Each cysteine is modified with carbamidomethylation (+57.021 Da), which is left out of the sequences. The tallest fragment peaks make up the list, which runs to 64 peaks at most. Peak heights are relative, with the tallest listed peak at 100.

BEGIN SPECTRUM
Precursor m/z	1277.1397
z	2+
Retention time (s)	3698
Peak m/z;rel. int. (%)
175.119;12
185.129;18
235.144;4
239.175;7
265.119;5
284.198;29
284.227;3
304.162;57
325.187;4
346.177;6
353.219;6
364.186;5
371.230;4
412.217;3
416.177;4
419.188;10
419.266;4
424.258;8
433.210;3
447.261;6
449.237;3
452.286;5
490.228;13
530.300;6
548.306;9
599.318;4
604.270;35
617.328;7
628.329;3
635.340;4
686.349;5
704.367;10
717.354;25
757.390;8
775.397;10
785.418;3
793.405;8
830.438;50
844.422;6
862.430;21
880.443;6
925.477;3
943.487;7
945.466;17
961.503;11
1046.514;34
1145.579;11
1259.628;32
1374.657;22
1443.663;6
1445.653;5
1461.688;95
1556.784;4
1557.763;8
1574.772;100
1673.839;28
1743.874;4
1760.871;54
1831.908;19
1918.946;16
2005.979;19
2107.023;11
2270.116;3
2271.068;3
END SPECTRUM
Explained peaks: 175.119 = y1 | 185.129 = b2 | 265.119 = YT internal | 284.198 = b3 | 304.162 = y2 | 346.177 = VYT-18 internal | 364.186 = VYT internal | 371.230 = ASVI internal | 416.177 = SDNV internal | 419.188 = y3 | 419.266 = a4 | 447.261 = b4 | 490.228 = y4 | 530.300 = b5-18 | 548.306 = b5 | 604.270 = y5 | 617.328 = b6-18 | 635.340 = b6 | 704.367 = b7-18 | 717.354 = y6 | 775.397 = b8-18 | 793.405 = b8 | 830.438 = y7 | 862.430 = b9-18 | 880.443 = b9 | 945.466 = y8 | 961.503 = b10-18 | 1046.514 = y9 | 1145.579 = y10 | 1259.628 = y11 | 1374.657 = y12 | 1443.663 = y13-18 | 1461.688 = y13 | 1574.772 = y14 | 1673.839 = y15 | 1760.871 = y16 | 1831.908 = y17 | 1918.946 = y18 | 2005.979 = y19 | 2107.023 = y20
Best match: ALVYTSSASVISDNVTDLLNADER (99%)
Modifications: none; Chemical formula: C108H177N29O42; Calculated monoisotopic mass: 2552.2606 Da; Precursor mass error: +1.7 ppm; Share of listed intensity explained: 88%; Protein's organism: Gibberella zeae; Order not fixed by the main ion series: A1-L2

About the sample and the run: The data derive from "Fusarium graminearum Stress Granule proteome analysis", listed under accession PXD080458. The sample material stems from Fusarium graminearum. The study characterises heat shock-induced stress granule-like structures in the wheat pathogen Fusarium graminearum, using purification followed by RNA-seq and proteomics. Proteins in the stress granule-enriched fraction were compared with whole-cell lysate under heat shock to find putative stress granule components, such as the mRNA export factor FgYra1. Conditions of this sample: extract: stress granule-enriched fraction. The peptides come from proteins digested with trypsin. What were the spectra measured on? Q Exactive.